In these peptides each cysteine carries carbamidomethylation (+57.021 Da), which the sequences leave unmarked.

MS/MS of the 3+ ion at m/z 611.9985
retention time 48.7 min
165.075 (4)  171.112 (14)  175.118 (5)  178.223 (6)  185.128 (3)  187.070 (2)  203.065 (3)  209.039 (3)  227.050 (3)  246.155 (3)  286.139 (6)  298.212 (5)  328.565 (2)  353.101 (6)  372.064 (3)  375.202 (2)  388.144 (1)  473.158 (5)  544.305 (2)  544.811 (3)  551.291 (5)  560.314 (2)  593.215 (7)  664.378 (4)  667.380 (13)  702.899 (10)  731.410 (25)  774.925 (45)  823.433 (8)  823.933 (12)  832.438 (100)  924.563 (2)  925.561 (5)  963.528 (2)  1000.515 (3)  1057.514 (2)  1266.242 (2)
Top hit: GIDSGAITRADLLNYVR
How sure: firm
PTMs: none
Formula: C79H132N24O26
Calculated monoisotopic mass: 1832.9745 Da
Intensity explained: 79%
Bonds covered: 11 of 16
What each peak is:
  832.438 y15²⁺
  774.925 y14²⁺
  731.410 y13²⁺
  171.112 b2
  667.380 y11²⁺
  823.933 y15-NH3²⁺
  702.899 y12²⁺
  823.433 y15-H2O²⁺
  286.139 b3
  175.118 y1
  551.291 y4
  664.378 y5
  203.065 DS internal
  185.128 AI internal
  1057.514 b11
  963.528 y8
  560.314 y9²⁺
  187.070 AD internal

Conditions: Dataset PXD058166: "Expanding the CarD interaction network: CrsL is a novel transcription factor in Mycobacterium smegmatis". Sample source (organism): Mycolicibacterium smegmatis. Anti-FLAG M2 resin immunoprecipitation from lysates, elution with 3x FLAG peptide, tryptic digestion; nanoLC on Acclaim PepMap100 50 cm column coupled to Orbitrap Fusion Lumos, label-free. The protease used was trypsin. The instrument in this experiment was Orbitrap Fusion Lumos; ions were fragmented by HCD.